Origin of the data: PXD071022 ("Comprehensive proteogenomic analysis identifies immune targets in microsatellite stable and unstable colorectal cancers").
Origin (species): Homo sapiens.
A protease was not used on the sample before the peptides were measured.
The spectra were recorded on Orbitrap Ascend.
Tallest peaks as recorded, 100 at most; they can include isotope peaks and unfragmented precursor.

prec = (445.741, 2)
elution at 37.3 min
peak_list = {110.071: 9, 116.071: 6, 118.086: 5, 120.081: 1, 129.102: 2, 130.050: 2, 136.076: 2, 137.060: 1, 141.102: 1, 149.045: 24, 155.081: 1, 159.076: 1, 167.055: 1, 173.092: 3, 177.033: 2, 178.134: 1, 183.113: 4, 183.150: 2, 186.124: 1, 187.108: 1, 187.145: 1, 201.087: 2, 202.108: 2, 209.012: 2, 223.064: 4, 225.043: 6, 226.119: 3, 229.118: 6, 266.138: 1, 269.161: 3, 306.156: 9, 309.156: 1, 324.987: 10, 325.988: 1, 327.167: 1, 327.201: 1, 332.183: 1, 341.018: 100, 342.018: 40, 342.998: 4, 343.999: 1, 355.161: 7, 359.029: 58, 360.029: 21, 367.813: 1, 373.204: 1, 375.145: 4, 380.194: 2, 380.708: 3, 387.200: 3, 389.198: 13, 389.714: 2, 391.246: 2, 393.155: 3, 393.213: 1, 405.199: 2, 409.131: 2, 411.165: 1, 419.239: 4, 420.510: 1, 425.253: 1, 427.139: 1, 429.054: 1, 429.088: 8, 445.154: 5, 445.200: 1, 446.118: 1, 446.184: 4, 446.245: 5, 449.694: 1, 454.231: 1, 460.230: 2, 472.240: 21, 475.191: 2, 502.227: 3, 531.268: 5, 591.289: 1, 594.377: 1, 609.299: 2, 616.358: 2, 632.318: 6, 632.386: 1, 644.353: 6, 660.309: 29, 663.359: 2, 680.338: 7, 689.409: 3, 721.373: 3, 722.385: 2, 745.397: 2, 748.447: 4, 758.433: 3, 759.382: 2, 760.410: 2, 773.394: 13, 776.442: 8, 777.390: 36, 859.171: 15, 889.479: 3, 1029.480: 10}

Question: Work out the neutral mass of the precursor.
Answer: M = (m/z − 1.00728) × 2 = 889.467 Da.

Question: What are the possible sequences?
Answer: LPAHPGAEV - very high

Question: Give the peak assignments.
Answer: 110.071 = H immonium, 118.086 = y1, 183.150 = a2, 226.119 = internal-PGA, 229.118 = y2-18, 306.156 = internal-PAH, 355.161 = internal-PGAE, 380.194 = y8-18(2+), 387.200 = b8(2+), 389.198 = y8(2+), 391.246 = a4, 419.239 = b4, 454.231 = y5-18, 460.230 = internal-PAHPG, 472.240 = y5, 531.268 = internal-PAHPGA, 591.289 = y6-18, 609.299 = y6, 616.358 = a7, 644.353 = b7, 680.338 = y7, 745.397 = a8, 759.382 = y8-18, 773.394 = b8, 777.390 = y8

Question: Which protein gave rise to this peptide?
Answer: Butyrophilin subfamily 3 member A3 (BTN3A3, O00478), residues 556 to 564.

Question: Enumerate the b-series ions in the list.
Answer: b4, b7 and b8.